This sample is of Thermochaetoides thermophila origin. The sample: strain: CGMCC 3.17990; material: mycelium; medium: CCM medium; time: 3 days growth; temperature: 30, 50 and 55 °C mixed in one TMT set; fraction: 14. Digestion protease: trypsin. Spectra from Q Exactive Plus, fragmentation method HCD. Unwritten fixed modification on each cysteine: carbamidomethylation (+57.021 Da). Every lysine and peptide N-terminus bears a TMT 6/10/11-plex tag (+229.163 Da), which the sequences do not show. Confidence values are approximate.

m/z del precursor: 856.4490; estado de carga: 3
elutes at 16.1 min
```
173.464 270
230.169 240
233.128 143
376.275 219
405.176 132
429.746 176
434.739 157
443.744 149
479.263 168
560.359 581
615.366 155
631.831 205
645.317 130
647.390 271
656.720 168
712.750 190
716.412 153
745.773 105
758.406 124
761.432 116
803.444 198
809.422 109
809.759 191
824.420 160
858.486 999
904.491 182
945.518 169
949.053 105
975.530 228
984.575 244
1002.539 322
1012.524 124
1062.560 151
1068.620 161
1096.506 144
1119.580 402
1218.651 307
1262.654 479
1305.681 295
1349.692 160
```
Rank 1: AISNTSTASGVSPYGSPNSPSK 0.99
PTMs: only the fixed ones
Formula: C104[13C]8H181N27[15N]2O39
Theoretical neutral mass: 2566.3281 Da
Precursor mass error: -1.1 ppm
Matched intensity: 68%
Bonds covered: 16 of 21
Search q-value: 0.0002
From protein: Nucleoporin POM34 (POM34, G0S7R3)
Organism: Chaetomium thermophilum
Order not fixed by the main ion series: A1-N4, P13-Y14, P20-S21
Fragment matches: tag ion at 230.169 | y1 at 376.275 | internal-SPYG at 405.176 | y6++ at 429.746 | y3 at 560.359 | b4 at 615.366 | y10++ at 631.831 | y4 at 647.390 | b5 at 716.412 | y5 at 761.432 | b6 at 803.444 | y6 at 858.486 | b7 at 904.491 | y7 at 945.518 | b8 at 975.530 | y8 at 1002.539 | b9 at 1062.560 | b10 at 1119.580 | b11 at 1218.651 | y10 at 1262.654 | b12 at 1305.681 | y11 at 1349.692